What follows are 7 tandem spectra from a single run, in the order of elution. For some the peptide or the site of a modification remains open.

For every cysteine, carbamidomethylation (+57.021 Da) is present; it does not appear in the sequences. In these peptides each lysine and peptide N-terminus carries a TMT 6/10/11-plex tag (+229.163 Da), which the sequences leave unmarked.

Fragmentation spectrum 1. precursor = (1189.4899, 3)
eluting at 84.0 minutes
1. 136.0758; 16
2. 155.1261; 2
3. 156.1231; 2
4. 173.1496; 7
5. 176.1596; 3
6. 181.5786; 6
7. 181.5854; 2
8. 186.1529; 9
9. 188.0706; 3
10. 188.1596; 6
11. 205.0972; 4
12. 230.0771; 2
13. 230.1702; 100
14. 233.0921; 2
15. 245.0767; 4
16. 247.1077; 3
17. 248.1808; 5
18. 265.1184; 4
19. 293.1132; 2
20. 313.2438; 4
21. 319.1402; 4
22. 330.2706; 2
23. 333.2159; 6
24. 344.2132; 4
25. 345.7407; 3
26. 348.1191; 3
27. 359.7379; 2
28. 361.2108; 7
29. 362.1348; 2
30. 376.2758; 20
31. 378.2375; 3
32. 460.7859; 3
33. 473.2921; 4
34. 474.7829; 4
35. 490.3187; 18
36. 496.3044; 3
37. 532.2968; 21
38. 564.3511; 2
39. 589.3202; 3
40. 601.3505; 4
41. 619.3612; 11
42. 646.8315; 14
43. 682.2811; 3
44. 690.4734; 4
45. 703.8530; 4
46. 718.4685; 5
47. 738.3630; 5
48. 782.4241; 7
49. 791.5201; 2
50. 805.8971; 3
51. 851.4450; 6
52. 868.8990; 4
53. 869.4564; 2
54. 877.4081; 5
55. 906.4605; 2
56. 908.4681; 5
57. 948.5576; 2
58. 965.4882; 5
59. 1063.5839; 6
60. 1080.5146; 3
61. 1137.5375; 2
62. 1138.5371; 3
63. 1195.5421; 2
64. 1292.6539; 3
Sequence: MKTEDNDNS[+79.9663]YDEYEDDNS[+79.9663]YENK picked at isotope +1
Probability correct: 98%
Bond coverage: 11 of 21
Source protein: Origin recognition complex subunit 2 (PF3D7_0705300, Q8IC17)
Residues: 338-359
Assigned peaks: y(1) = 376.2758, y(2) = 490.3187, y(3) = 619.3612, y(4) = 782.4241, b(1) = 361.2108, b(2) = 718.4685, b(2)++ = 359.7379, b(4) = 948.5576, b(4)++ = 474.7829, b(5) = 1063.5839, b(5)++ = 532.2968, b(6)++ = 589.3202, b(7) = 1292.6539, b(7)++ = 646.8315, b(8)++ = 703.8530, y(2)-NH3 = 473.2921, y(3)-H2O = 601.3505, y(5)-H3PO4 = 851.4450, y(6)-H3PO4 = 965.4882, y(7)-H3PO4 = 1080.5146, y(8)-H3PO4 = 1195.5421, b(9)-H3PO4++ = 738.3630, b(11)-H3PO4++ = 877.4081, a(1) = 333.2159, a(2) = 690.4734, a(3) = 791.5201, int DN = 230.0771, int ED = 245.0767, int EY-CO = 265.1184, int EY = 293.1132, Imm-Y = 136.0758, tag ion = 230.1702

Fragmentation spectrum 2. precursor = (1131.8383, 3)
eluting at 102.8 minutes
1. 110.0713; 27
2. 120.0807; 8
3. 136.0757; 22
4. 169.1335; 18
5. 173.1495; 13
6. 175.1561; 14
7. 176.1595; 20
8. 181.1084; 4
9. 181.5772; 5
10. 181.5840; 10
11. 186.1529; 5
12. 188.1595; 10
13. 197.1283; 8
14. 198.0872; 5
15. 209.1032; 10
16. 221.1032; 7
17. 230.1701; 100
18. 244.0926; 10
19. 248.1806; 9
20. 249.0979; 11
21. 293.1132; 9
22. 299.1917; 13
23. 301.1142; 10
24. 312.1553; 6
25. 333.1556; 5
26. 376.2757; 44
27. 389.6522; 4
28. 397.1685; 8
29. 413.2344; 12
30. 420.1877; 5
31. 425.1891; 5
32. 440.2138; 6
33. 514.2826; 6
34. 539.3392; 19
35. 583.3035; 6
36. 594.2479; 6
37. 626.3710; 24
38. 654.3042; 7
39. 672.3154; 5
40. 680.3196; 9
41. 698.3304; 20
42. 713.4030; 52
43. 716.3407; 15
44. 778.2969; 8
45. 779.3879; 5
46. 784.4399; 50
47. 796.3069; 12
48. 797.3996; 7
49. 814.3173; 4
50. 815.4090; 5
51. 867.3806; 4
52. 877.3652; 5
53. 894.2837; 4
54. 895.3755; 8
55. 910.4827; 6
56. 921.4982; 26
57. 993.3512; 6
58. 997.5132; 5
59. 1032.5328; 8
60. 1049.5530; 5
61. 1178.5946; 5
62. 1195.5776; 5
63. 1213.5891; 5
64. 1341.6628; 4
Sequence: S[+79.9663]NTSDVLS[+79.9663]SEPVNQGFYEQHASSYK picked at isotope +1
Probability correct: 40%
Next best: S[+79.9663]NTS[+79.9663]DVLSSEPVNQGFYEQHASSYK picked at isotope +1 [30%]; S[+79.9663]NTSDVLSS[+79.9663]EPVNQGFYEQHASSYK picked at isotope +1 [25%]
Source protein: Probable ATP-dependent 6-phosphofructokinase (PF3D7_0915400, Q8I2Z8)
Residues: 749-773
Assigned peaks (top candidate): y(1) = 376.2757, y(2) = 539.3392, y(3) = 626.3710, y(4) = 713.4030, y(5) = 784.4399, y(6) = 921.4982, y(7) = 1049.5530, y(8) = 1178.5946, y(9) = 1341.6628, b(1) = 397.1685, b(5) = 814.3173, y(7)-NH3 = 1032.5328, b(2)-H3PO4 = 413.2344, b(3)-H3PO4 = 514.2826, b(3)-H2O = 594.2479, b(5)-H3PO4 = 716.3407, b(5)-H2O = 796.3069, b(6)-H3PO4 = 815.4090, b(6)-H2O = 895.3755, int PV-CO = 169.1335, int HA-CO = 181.1084, int PV = 197.1283, int HA = 209.1032, int YE = 293.1132, int QGF = 333.1556, int EPVN = 440.2138, Imm-H = 110.0713, Imm-F = 120.0807, Imm-Y = 136.0757, tag ion = 230.1701

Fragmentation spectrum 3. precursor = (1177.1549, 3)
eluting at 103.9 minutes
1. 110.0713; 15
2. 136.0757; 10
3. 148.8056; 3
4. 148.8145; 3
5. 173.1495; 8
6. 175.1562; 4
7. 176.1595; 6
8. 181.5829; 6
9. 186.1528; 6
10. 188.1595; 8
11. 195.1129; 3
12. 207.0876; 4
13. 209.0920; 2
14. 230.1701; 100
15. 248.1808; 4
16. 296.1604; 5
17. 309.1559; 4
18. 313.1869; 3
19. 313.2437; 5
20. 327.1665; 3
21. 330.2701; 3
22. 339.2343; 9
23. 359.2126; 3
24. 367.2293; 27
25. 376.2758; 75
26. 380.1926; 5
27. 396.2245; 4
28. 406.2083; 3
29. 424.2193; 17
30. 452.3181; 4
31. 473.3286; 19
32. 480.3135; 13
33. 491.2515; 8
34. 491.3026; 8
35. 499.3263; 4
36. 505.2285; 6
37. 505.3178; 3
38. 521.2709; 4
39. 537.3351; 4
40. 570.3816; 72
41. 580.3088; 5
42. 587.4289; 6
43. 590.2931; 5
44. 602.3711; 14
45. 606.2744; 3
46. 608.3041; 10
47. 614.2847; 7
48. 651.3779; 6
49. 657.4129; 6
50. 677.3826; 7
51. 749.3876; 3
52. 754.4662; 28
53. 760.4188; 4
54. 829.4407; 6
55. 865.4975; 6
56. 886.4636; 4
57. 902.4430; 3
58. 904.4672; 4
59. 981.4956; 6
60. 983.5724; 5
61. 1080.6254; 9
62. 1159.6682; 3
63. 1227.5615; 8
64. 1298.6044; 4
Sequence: HIGNTNDMDAIY[+79.9663]NGPS[+79.9663]DVSHGST[+79.9663]WDK
Probability correct: 25%
Next best: HIGNTNDMDAIY[+79.9663]NGPSDVS[+79.9663]HGST[+79.9663]WDK [20%]; HIGNTNDMDAIYNGPS[+79.9663]DVS[+79.9663]HGST[+79.9663]WDK [20%]; HIGNTNDMDAIY[+79.9663]NGPS[+79.9663]DVSHGS[+79.9663]TWDK [10%]
Assigned peaks (top candidate): y(1) = 376.2758, y(2) = 491.3026, y(3) = 677.3826, b(1) = 367.2293, b(2) = 480.3135, b(3) = 537.3351, b(4) = 651.3779, b(7) = 981.4956, b(7)++ = 491.2515, b(9) = 1227.5615, b(9)++ = 614.2847, b(10) = 1298.6044, y(4)-H3PO4 = 760.4188, y(6)-H3PO4 = 904.4672, y(7)-H3PO4++ = 521.2709, a(1) = 339.2343, a(2) = 452.3181, Imm-H = 110.0713, Imm-Y = 136.0757, tag ion = 230.1701

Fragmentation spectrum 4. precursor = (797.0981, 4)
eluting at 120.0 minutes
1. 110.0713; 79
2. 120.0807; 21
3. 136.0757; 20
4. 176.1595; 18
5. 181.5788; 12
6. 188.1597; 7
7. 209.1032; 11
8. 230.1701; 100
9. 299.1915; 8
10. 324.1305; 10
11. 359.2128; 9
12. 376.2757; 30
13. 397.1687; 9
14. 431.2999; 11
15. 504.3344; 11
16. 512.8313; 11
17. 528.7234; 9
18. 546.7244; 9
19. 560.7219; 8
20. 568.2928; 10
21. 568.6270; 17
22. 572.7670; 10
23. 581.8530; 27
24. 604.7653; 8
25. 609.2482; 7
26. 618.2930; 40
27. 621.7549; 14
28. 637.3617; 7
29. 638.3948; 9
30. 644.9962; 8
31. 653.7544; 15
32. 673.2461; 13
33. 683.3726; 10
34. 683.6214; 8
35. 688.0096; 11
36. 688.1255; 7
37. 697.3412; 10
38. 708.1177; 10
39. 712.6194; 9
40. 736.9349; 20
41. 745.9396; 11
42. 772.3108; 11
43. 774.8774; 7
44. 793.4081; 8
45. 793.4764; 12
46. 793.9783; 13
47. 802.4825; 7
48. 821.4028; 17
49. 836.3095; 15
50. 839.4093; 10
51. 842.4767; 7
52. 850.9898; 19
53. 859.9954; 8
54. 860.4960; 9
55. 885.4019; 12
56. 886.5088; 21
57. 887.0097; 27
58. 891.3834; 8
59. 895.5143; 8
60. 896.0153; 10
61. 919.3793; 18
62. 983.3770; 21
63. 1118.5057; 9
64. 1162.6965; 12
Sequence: S[+79.9663]M[+15.9949]EYFHADIS[+79.9663]QIS[+79.9663]S[+79.9663]YKQK
Probability correct: 80%
Next best: S[+79.9663]M[+15.9949]EYFHADISQIS[+79.9663]S[+79.9663]Y[+79.9663]KQK [10%]; S[+79.9663]M[+15.9949]EYFHADIS[+79.9663]QIS[+79.9663]SY[+79.9663]KQK [5%]
Source protein: Major facilitator superfamily domain-containing protein, putative (PF3D7_1203400, Q8I611)
Residues: 720-737
Assigned peaks (top candidate): y(1) = 376.2757, y(2) = 504.3344, y(3)++ = 431.2999, y(4)++ = 512.8313, b(1) = 397.1687, b(3) = 673.2461, b(4) = 836.3095, b(5) = 983.3770, b(6)++ = 560.7219, b(8)++ = 653.7544, b(3)-CH4SO = 609.2482, b(4)-CH4SO = 772.3108, b(5)-H3PO4 = 885.4019, b(5)-CH4SO = 919.3793, b(8)-H3PO4++ = 604.7653, int HAD = 324.1305, Imm-H = 110.0713, Imm-F = 120.0807, Imm-Y = 136.0757, tag ion = 230.1701

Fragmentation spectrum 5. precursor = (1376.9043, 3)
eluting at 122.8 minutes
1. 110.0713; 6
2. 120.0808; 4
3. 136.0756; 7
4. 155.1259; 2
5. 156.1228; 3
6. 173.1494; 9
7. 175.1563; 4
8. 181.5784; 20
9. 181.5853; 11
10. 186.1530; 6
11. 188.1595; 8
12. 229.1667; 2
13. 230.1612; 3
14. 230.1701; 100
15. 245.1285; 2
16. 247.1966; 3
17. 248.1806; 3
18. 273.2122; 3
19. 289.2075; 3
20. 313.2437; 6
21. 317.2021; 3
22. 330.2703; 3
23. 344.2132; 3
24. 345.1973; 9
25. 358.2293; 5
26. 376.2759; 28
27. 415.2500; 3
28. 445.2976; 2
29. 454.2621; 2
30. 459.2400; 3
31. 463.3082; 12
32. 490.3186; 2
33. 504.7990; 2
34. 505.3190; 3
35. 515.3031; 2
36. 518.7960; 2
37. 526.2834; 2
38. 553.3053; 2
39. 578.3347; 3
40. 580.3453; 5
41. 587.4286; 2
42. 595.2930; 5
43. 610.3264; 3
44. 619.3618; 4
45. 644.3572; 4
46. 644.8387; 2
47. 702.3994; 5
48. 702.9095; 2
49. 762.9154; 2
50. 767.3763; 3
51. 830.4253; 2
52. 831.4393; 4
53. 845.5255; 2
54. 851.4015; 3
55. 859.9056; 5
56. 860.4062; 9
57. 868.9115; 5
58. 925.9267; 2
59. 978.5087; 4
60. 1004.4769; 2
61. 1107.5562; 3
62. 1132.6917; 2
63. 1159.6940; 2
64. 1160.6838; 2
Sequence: QGTQASKPFLSSADNEEDEES[+79.9663]S[+79.9663]FS[+79.9663]S[+79.9663]NDSK
Probability correct: 10%
Next best: QGTQASKPFLS[+79.9663]SADNEEDEES[+79.9663]S[+79.9663]FS[+79.9663]SNDSK [10%]; QGTQASKPFLSS[+79.9663]ADNEEDEES[+79.9663]S[+79.9663]FS[+79.9663]SNDSK [5%]; QGTQASKPFLS[+79.9663]SADNEEDEES[+79.9663]S[+79.9663]FSS[+79.9663]NDSK [5%]
Assigned peaks (top candidate): y(1) = 376.2759, y(2) = 463.3082, y(3) = 578.3347, b(1) = 358.2293, b(2) = 415.2500, b(4) = 644.3572, b(7) = 1159.6940, b(7)++ = 580.3453, b(9)++ = 702.3994, y(2)-H2O = 445.2976, Imm-F = 120.0808, tag ion = 230.1701

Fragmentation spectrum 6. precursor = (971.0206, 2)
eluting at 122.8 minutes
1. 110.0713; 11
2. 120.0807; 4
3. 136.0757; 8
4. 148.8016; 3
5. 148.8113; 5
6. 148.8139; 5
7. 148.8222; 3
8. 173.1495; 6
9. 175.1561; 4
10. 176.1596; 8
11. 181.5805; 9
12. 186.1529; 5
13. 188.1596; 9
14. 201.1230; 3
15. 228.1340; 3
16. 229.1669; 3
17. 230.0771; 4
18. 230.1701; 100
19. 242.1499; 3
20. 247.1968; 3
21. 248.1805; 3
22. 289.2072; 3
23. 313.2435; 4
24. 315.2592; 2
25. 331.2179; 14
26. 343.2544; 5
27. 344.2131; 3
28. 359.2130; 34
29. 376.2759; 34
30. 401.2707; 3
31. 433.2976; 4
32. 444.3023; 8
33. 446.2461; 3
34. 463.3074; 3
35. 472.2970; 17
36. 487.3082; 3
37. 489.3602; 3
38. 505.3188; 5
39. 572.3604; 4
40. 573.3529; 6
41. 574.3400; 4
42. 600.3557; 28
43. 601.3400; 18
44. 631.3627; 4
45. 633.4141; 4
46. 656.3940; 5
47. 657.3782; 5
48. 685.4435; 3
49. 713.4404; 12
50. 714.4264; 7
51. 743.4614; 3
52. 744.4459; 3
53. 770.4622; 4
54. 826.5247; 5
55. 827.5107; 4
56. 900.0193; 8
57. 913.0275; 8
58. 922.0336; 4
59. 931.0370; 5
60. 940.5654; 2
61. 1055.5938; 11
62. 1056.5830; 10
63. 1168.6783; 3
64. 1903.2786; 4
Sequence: EIQILNDLT[+79.9663]SQ[+0.9840]K
Probability correct: 85%
Bond coverage: 10 of 11
Source protein: Inner membrane complex protein 1g, putative (PF3D7_0525800, Q8I3K7)
Residues: 197-208
Assigned peaks: y(1) = 376.2759, y(2) = 505.3188, b(1) = 359.2130, b(2) = 472.2970, b(3) = 600.3557, b(4) = 713.4404, b(5) = 826.5247, b(6) = 940.5654, b(7) = 1055.5938, b(8) = 1168.6783, y(2)-H2O = 487.3082, y(3)-H2O = 574.3400, a(1) = 331.2179, a(2) = 444.3023, a(3) = 572.3604, a(4) = 685.4435, p-H3PO4++ = 922.0336, tag ion = 230.1701

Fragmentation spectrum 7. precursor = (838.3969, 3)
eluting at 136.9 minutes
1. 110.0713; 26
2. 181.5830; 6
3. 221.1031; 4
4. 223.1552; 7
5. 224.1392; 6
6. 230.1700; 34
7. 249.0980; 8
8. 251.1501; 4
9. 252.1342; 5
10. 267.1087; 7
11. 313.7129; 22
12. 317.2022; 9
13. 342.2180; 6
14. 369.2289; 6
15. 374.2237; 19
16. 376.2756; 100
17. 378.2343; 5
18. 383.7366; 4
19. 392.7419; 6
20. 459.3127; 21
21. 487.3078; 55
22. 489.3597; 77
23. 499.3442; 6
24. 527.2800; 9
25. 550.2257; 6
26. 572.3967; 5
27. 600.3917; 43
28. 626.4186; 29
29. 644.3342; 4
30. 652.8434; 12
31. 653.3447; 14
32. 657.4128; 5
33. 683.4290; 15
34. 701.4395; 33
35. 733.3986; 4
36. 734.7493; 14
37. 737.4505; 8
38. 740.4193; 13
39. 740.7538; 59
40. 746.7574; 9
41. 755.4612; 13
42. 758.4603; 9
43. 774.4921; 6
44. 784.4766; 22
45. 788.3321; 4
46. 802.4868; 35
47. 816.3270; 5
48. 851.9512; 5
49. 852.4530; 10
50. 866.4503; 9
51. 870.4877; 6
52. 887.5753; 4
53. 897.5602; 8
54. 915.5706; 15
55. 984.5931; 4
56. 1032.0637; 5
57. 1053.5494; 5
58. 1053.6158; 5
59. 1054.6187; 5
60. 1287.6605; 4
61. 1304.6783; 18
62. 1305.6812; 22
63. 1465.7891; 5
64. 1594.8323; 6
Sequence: SGILTTLS[+79.9663]S[+79.9663]LS[+79.9663]NDEHIK
Probability correct: 95%
Bond coverage: 12 of 16
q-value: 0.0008
Source protein: Uncharacterized protein (PF3D7_1451200, Q8IKW4)
Residues: 142-158
Assigned peaks: y(1) = 376.2756, y(2) = 489.3597, y(3) = 626.4186, y(3)++ = 313.7129, y(4) = 755.4612, y(4)++ = 378.2343, y(5) = 870.4877, b(1) = 317.2022, b(2) = 374.2237, b(3) = 487.3078, b(4) = 600.3917, b(5) = 701.4395, b(6) = 802.4868, b(7) = 915.5706, y(4)-H2O = 737.4505, y(4)-H2O++ = 369.2289, y(7)-H3PO4 = 1053.5494, y(7)-H3PO4++ = 527.2800, b(5)-H2O = 683.4290, b(6)-H2O = 784.4766, b(7)-H2O = 897.5602, b(8)-H3PO4 = 984.5931, a(3) = 459.3127, a(4) = 572.3967, a(6) = 774.4921, a(7) = 887.5753, int HI-CO = 223.1552, int EH-H2O = 249.0980, int HI = 251.1501, int EH = 267.1087, Imm-H = 110.0713, tag ion = 230.1700

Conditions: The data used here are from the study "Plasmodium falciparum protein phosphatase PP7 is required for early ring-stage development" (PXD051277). Sample origin: Plasmodium falciparum 3D7. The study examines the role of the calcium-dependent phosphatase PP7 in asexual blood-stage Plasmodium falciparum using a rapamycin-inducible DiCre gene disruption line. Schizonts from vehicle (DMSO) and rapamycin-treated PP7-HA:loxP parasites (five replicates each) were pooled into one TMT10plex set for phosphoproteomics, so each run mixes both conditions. The sample: strain: 3D7 DiCre PP7-HA:loxP; material: schizonts (saponin-lysed parasite pellet); medium: RPMI 1640 with Albumax II in human erythrocytes; extract: SMOAC phosphopeptide enrichment, basic reversed-phase fractionation; tmt channels: vehicle (DMSO) vs rapamycin-induced PP7 disruption, 5 each; fraction: fraction 4. Protease used: trypsin. Instrument: Orbitrap Eclipse (fragmentation by HCD).